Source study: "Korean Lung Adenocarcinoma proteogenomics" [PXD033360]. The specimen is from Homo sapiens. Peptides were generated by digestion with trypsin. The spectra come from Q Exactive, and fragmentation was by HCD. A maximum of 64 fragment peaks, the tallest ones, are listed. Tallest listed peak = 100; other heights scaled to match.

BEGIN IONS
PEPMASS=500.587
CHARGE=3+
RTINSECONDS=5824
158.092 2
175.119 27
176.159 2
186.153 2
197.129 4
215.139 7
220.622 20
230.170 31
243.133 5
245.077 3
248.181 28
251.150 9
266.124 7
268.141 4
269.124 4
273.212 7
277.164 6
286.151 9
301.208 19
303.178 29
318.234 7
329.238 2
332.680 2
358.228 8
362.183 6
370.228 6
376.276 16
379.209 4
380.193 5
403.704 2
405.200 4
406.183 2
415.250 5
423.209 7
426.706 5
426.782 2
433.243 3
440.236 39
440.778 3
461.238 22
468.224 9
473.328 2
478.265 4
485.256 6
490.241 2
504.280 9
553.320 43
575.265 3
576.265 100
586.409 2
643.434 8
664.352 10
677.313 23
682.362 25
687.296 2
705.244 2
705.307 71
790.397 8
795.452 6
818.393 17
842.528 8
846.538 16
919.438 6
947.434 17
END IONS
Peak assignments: y_1 = 175.119, y_2 = 303.178, y_3 = 440.236, y_3 2+ = 220.622, y_4 = 553.320, y_4 2+ = 277.164, y_5 = 682.362, y_6 = 795.452, b_1 = 301.208, b_2 = 461.238, b_3 = 576.265, b_4 = 705.307, b_5 = 818.393, b_6 = 947.434, y_1-NH3 = 158.092, y_2-NH3 = 286.151, y_3-NH3 = 423.209, y_5-H2O = 664.352, y_5-H2O 2+ = 332.680, b_4-H2O = 687.296, a_1 = 273.212, a_2 = 433.243, a_4 = 677.313, a_5 = 790.397, a_6 = 919.438, internal-EL-CO = 215.139, internal-EL = 243.133, internal-DE = 245.077, internal-LH = 251.150, internal-HQ = 266.124, internal-ELH-H2O = 362.183, internal-LHQ = 379.209, internal-ELH = 380.193, intact tag = 230.170
Best hit: [+229.1629]-AC[+57.0215]DELELHQR, high, 99%
Modified residues: a TMT 6/10/11-plex tag on the N-terminus and carbamidomethylation on C2
Share of listed intensity explained: 77%
Bond coverage: 9 of 9
Taxon: Homo sapiens
Stretches of unproven order: none